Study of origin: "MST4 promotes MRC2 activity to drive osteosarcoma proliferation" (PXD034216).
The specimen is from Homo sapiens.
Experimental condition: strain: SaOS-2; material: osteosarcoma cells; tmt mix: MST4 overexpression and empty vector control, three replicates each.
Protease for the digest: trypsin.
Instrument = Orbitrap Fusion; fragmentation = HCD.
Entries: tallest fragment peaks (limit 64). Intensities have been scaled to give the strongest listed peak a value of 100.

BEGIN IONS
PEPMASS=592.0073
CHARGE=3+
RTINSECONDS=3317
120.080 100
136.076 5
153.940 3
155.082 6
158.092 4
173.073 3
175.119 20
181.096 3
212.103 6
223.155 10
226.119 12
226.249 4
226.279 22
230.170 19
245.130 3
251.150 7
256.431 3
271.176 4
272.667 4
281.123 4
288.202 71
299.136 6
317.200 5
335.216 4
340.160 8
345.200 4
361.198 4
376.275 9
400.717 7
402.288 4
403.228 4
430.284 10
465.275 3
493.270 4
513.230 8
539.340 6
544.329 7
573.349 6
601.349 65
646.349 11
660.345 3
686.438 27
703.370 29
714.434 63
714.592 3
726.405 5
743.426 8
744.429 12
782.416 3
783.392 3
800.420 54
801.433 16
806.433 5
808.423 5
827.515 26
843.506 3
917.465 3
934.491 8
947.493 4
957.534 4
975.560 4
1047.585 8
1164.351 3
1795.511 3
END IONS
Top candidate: (+229.16)-SINGILFPGGSVDLR (99%)
Modifications: a TMT 6/10/11-plex tag on the N-terminus
Calculated monoisotopic mass: 1772.9988 Da
Precursor error: +0.7 ppm
Intensity explained: 72%
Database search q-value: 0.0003
Species: Homo sapiens
Stretches of unproven order: G10-V12
Annotated peaks: y1+ +R = 175.119, y2+ +L = 288.202, y3+ +D = 403.228, y6+ +GSV = 646.349, y7+ +G = 703.370, y8+ +P = 800.420, y8++ = 400.717, y9+ +F = 947.493, b1+ +(+229.16)-S = 317.200, b2+ +I = 430.284, b3+ +N = 544.329, b4+ +G = 601.349, b5+ +I = 714.434, b6+ +L = 827.515, y1-NH3+ = 158.092, y2-NH3+ = 271.176, y8-H2O+ = 782.416, y8-NH3+ = 783.392, a2+ = 402.288, a4+ = 573.349, a5+ = 686.438, internal PG = 155.082, internal PGG = 212.103, internal PGGS = 299.136, internal PGGSVD = 513.230, immonium F = 120.080, cleaved tag = 230.170